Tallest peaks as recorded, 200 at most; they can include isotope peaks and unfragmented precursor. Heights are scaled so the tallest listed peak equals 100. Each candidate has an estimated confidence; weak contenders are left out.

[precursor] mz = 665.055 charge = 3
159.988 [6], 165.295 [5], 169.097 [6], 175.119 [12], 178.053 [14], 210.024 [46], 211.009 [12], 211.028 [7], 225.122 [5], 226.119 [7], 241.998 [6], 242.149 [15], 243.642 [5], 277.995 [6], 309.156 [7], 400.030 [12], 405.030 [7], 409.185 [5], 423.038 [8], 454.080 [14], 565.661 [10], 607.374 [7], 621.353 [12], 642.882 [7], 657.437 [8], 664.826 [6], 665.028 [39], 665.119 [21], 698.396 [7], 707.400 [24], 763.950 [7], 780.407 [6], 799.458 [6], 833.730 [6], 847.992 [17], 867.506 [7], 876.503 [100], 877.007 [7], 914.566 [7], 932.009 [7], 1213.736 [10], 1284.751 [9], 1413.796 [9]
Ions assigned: 175.12 [y1 +R] | 657.44 [y6] | 914.57 [y8 +KE] | 1213.74 [y11 +GEL] | 607.37 [y11^2] | 1284.75 [y12 +A] | 642.88 [y12^2] | 1413.80 [y13 +E] | 707.40 [y13^2] | 763.95 [y14^2 +L] | 799.46 [y15^2 +A] | 847.99 [y16^2 +P] | 565.66 [y16^3] | 876.50 [y17^2 +G] | 242.15 [b2 +LQ] | 780.41 [b8] | 698.40 [y13-H2O^2] | 867.51 [y17-H2O^2] | 932.01 [y18-NH3^2] | 225.12 [b2-NH3] | 169.10 [PA internal] | 226.12 [GPA internal] | 877.01 [y17^2 13C]
Peptide: LQGPALEAGELKEALGLKR
Confidence in the match: near certain
Other contenders: none found
PTMs: none
Elemental formula: C88H153N25O27
Share of listed intensity explained: 55%
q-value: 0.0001

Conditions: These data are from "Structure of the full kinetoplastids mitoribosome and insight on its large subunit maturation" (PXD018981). The study covers Leishmania tarentolae and Trypanosoma cruzi cruzi. Cleaved with trypsin. Data acquired on Q Exactive.